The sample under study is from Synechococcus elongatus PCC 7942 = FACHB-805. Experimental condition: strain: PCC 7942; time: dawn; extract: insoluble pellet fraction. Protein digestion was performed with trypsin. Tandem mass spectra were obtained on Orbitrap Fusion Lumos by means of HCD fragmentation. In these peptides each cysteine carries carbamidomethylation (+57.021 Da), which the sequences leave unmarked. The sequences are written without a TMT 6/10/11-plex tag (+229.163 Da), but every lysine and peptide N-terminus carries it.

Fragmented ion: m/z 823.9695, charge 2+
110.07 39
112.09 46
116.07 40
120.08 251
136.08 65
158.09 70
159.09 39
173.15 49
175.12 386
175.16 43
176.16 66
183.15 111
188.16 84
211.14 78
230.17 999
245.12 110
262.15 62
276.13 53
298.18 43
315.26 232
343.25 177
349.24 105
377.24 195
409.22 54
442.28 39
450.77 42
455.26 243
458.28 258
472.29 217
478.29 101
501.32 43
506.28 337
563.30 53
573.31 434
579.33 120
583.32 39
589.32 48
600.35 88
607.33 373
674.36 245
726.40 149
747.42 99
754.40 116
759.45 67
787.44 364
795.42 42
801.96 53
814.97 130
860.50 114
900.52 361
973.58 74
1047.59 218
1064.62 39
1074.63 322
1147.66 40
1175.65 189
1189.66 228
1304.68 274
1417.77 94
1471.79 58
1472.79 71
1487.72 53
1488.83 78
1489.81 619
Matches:
- IDDTILFQPLSR: 0.99
Elemental formula: C72[13C]4H124N17[15N]O22
Calculated mass: 1645.9242 Da
Precursor error: +0.1 ppm
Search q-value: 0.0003
Taxon: Synechococcus elongatus
Precursor neutral mass: 1645.924 Da
Residues the ladder does not order: P9-L10
Identified fragments: 112.09 is imm. R-17; 120.08 is imm. F; 158.09 is y1-17; 175.12 is y1; 183.15 is int(PL-28); 211.14 is int(PL); 230.17 is whole tag; 245.12 is y2-17; 262.15 is y2; 276.13 is int(FQ); 298.18 is int(PLS); 315.26 is a1; 343.25 is b1; 455.26 is y4-17; 458.28 is b2; 472.29 is y4; 478.29 is y8-18^2; 573.31 is b3; 583.32 is y5-17; 600.35 is y5; 674.36 is b4; 747.42 is y6; 759.45 is a5; 787.44 is b5; 814.97 is prec-18^2; 860.50 is y7; 900.52 is b6; 973.58 is y8; 1047.59 is b7; 1074.63 is y9; 1147.66 is a8; 1175.65 is b8; 1189.66 is y10; 1304.68 is y11